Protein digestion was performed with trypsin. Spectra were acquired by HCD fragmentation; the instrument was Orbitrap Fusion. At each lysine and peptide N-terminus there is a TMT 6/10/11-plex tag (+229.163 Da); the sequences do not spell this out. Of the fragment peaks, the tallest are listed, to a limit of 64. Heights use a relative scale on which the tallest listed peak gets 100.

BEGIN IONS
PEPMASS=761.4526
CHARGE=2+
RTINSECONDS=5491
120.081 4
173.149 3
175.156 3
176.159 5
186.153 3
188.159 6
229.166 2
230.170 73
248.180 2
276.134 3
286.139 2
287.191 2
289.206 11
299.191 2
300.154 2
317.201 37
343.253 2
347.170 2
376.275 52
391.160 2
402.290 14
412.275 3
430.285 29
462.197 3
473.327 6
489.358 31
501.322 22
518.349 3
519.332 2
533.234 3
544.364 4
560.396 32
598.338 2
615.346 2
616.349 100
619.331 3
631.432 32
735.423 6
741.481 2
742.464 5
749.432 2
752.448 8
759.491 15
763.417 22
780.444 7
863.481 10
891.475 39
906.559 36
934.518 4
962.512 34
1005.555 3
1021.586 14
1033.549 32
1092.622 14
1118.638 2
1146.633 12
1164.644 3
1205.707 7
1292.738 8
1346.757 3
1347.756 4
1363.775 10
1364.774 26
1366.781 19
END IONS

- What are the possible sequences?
  SLADFQAALK (0.99)

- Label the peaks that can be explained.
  {"immonium F": 120.081, "whole tag": 230.170, "int. FQ": 276.134, "a1": 289.206, "int. LAD": 300.154, "b1": 317.201, "int. FQA": 347.170, "y1": 376.275, "int. DFQ": 391.160, "a2": 402.290, "b2-H2O": 412.275, "b2": 430.285, "int. ADFQ": 462.197, "a3": 473.327, "y2": 489.358, "b3": 501.322, "y3": 560.396, "b4-H2O": 598.338, "b4": 616.349, "y4": 631.432, "a5": 735.423, "y5-NH3": 742.464, "precursor-H2O(2+)": 752.448, "y5": 759.491, "b5": 763.417, "a6": 863.481, "b6": 891.475, "y6": 906.559, "a7": 934.518, "b7": 962.512, "a8": 1005.555, "y7": 1021.586, "b8": 1033.549, "y8": 1092.622, "a9": 1118.638, "b9": 1146.633, "y9": 1205.707}

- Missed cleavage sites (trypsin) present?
  There are none.

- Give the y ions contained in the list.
  y1, y2, y3, y4, y5, y6, y7, y8 and y9.

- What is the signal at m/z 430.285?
  The peak at m/z 430.285 is assigned to b2, which represents the first 2 residues (SL), charge 1+.